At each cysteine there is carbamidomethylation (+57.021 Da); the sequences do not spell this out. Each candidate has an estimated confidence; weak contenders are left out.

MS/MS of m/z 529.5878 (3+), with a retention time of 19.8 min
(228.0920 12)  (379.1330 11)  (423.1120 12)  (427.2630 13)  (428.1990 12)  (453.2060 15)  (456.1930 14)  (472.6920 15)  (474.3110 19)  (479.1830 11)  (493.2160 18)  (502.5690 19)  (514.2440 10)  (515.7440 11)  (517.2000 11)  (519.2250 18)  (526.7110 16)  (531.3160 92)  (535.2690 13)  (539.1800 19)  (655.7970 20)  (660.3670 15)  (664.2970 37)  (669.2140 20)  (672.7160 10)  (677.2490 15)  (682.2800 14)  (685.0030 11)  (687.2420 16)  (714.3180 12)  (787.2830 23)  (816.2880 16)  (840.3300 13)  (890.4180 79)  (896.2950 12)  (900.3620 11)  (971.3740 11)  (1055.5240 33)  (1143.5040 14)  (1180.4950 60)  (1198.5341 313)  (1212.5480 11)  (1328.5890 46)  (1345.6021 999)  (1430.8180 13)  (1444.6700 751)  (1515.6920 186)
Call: AAVFGNHDDEGVLSR
Match confidence: very high, 99%
Modified residues: none; Theoretical neutral mass: 1585.7485 Da; Error: -4.4 ppm; Share of listed intensity explained: 83%; Taxon: Periconia digitata
Peak annotations: FGNH internal (456.19), y4 (474.31), y9 2+ (514.24), y5 (531.32), y6 (660.37), y12-H2O 2+ (664.30), y13-NH3 2+ (714.32), y8 (890.42), y11 (1198.53), b12 (1212.55), y12-NH3 (1328.59), y12 (1345.60), y13 (1444.67), y14 (1515.69)

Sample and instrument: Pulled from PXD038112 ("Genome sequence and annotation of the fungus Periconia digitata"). The sample under study is from Periconia digitata. Sample details: strain: Y3 (CNCM I-4278); material: mycelium. Proteolysis was carried out with trypsin. Mass spectrometer: timsTOF Pro.